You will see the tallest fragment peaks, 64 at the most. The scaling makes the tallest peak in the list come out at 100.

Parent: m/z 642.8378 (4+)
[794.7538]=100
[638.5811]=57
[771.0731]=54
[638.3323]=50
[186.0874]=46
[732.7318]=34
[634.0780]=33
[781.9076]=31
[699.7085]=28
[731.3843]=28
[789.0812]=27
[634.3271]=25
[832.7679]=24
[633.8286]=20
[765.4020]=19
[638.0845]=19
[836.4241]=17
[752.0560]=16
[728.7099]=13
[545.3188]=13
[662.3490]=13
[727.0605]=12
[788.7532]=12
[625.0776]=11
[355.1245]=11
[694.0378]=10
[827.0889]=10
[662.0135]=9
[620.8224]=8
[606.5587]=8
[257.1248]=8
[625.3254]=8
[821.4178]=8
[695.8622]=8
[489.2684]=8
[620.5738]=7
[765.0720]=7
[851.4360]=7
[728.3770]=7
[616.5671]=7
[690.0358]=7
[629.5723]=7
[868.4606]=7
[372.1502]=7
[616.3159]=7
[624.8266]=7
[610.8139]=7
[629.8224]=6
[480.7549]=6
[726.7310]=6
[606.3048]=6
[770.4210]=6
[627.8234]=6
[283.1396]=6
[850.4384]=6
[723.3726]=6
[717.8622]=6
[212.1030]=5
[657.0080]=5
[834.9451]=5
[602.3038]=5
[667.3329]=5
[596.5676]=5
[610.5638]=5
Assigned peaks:
545.3188	y4
695.8622	y11^2
731.3843	y12^2
781.9076	y13^2
850.4384	y14^2
662.0135	y16^3
699.7085	y17^3
732.7318	y18^3
771.0731	y19^3
794.7538	y20^3
832.7679	y21^3
624.8266	y21^4
186.0874	b2
257.1248	b3
372.1502	b4
868.4606	b8
355.1245	b4-17
723.3726	b7-17
851.4360	b8-17
638.0845	p-18^4
638.3323	p-17^4
625.0776	y21^4 13C
625.3254	y21^4 13C2
638.5811	p-17^4 13C
662.3490	y16^3 13C
Candidate peptides:
1) ANADVIRQHTATIRSLC(+57.02)DRNQK selected as M+1 | 90%
Modified residues: carbamidomethylation on C17; Molecular formula: C104H179N39O35S; Matched intensity: 60%; Bonds covered: 11 of 21

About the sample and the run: Material from Homo sapiens was analysed. Sample details: strain: U2OS; treatment: hydroxyurea; time: 24 h; extract: His10-SUMO-2 conjugate purification (denaturing). enzyme=trypsin. Tandem mass spectra were obtained by HCD.